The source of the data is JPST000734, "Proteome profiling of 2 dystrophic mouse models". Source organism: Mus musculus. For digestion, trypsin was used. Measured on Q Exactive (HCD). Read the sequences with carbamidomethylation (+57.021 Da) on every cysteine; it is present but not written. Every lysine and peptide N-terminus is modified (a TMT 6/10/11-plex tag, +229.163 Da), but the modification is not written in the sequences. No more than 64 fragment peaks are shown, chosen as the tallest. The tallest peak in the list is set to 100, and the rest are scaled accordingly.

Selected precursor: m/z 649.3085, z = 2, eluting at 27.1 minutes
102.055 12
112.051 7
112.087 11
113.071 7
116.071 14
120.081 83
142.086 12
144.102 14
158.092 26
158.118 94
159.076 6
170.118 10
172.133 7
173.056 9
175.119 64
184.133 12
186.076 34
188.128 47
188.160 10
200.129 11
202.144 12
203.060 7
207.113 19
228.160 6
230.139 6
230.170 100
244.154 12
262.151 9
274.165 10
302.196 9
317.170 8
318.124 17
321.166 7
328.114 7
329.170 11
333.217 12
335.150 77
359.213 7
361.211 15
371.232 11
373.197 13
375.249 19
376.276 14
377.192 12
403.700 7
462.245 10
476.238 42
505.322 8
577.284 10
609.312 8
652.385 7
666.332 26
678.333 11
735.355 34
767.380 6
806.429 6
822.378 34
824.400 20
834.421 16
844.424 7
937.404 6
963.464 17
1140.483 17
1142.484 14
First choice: MDTTGVECR
Estimated probability: 99%
Monoisotopic mass: 1296.6005 Da; Precursor error: +1.5 ppm; Bonds covered: 8 of 8; Source protein: Adenylate cyclase type 9 (Adcy9, P51830); Precursor neutral mass: 1296.602 Da; Residues whose order the peaks leave open: none
Peak assignments: immonium E at 102.055 | immonium R-NH3 at 112.087 | y1-NH3 at 158.092 | y1 at 175.119 | tag ion at 230.170 | y2-NH3 at 318.124 | a1 at 333.217 | y2 at 335.150 | b1 at 361.211 | b2 at 476.238 | b3 at 577.284 | b4 at 678.333 | b5 at 735.355 | a6 at 806.429 | y7 at 822.378 | b6 at 834.421 | y8 at 937.404 | b7 at 963.464